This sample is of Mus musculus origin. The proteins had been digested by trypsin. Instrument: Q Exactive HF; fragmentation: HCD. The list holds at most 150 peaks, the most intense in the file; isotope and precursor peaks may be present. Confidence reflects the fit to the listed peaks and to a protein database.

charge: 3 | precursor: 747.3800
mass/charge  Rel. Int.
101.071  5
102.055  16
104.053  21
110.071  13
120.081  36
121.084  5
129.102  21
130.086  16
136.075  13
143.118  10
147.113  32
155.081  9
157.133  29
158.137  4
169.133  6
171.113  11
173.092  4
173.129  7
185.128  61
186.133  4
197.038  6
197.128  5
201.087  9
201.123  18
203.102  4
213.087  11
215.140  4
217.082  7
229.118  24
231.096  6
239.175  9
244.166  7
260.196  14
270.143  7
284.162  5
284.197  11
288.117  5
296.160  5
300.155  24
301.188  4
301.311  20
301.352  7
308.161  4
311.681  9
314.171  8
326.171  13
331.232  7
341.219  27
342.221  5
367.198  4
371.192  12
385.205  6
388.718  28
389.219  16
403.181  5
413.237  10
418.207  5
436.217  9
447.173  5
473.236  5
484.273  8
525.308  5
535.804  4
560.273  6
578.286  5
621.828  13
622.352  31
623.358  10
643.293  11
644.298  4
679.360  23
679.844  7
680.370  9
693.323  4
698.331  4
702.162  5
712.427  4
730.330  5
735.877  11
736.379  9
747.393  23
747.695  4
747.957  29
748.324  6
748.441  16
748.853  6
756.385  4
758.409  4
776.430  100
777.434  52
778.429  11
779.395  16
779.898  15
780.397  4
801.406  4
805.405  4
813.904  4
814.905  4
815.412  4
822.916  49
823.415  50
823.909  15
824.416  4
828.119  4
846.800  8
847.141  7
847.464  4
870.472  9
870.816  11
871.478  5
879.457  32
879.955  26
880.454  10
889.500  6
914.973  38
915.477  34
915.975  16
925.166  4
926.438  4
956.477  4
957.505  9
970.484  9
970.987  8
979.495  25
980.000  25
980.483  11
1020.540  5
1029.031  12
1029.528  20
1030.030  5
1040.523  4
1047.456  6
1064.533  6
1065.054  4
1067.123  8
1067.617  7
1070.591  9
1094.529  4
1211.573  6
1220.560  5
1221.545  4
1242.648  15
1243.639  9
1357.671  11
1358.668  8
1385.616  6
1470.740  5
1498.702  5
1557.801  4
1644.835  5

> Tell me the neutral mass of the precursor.
2239.118 Da, from (m/z − 1.00728) × 3.

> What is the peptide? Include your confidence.
1. ETLFSPVSTEEMLPGPPSPPK: 99%

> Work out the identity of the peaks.
y1 147.113 | y2 244.166 | y3 341.219 | y3^2 171.113 | y5 525.308 | y6 622.352 | y6^2 311.681 | y8 776.430 | y8^2 388.718 | y9 889.500 | y10 1020.540 | b2 231.096 | b5 578.286 | b11 1220.560 | y1-H2O 129.102 | y1-NH3 130.086 | y8-H2O 758.409 | y16-H2O 1644.835 | y16-H2O^2 822.916 | b2-H2O 213.087 | b3-H2O 326.171 | b4-H2O 473.236 | b5-H2O 560.273 | b7-H2O 756.385 | a1 102.055 | a2 203.102 | internal SPV 284.162 | internal SPVS 371.192 | internal PVST 385.205 | internal PGPPS 436.217 | internal STEE 447.173 | internal PVSTEE 643.293 | imm. M 104.053 | imm. F 120.081 | imm. F 13C 121.084 | y3 13C 342.221 | y8^2 13C 389.219 | y6 13C 623.358 | internal PVSTEE 13C 644.298 | y8 13C 777.434 | y16-H2O^2 13C 823.415 | y16-H2O^2 13C2 823.909 | y16-H2O^2 13C3 824.416
Apparently also in the isolation window: LAVEALSSLDGDLSGRYYALK/3 at m/z 747.73, with b2 185.128 | y2 260.196 | b3 284.197 | y3 331.232 | b4 413.237 | b5 484.273 | y9 1070.591 | y11 1242.648 | y12 1357.671